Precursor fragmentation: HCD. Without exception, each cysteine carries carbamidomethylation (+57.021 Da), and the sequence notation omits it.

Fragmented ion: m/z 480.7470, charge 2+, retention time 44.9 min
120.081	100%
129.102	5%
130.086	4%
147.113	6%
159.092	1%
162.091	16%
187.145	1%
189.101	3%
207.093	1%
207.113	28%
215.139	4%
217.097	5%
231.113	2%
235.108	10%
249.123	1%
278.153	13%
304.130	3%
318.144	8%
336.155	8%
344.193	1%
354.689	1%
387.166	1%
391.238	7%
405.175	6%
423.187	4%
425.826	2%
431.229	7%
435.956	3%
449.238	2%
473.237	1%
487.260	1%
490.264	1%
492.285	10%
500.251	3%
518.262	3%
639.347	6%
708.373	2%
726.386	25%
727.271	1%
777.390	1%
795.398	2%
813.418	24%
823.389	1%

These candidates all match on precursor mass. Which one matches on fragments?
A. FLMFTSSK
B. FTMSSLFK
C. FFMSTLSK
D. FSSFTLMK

Answer: D (FSSFTLMK). For the b and y ions, the match counts are 2 for A, 3 for B, 2 for C and 8 for D.

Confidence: 99%
Explained peaks:
- 147.113: y1
- 278.153: y2
- 391.238: y3
- 492.285: y4
- 639.347: y5
- 726.386: y6
- 813.418: y7
- 235.108: b2
- 129.102: y1-H2O
- 130.086: y1-NH3
- 708.373: y6-H2O
- 354.689: y6-H2O(2+)
- 217.097: b2-H2O
- 304.130: b3-H2O
- 207.113: a2
- 187.145: int(TL-CO)
- 215.139: int(TL)
- 231.113: int(FT-H2O)
- 249.123: int(FT)
- 318.144: int(SFT-H2O)
- 336.155: int(SFT)
- 423.187: int(SSFT)
- 449.238: int(SFTL)
- 120.081: immonium F